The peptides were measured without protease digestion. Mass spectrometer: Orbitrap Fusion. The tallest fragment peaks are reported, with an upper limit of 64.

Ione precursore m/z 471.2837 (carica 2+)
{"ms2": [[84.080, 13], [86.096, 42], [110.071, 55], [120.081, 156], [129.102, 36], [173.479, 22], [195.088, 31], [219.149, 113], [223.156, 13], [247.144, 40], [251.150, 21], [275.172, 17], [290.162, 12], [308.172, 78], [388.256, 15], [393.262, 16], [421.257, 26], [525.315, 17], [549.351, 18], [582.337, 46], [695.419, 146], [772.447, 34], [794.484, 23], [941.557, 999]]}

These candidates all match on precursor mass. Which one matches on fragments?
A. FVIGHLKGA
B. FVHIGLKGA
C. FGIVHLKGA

FVIGHLKGA, labeled A.

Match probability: 0.99
Fragment annotation:
84.080 Imm-K-NH3
86.096 Imm-L/I
110.071 Imm-H
120.081 Imm-F
219.149 a2
247.144 b2
275.172 y3
308.172 IGH internal
388.256 y4
421.257 IGHL internal
525.315 y5
582.337 y6
695.419 y7
794.484 y8
941.557 precursor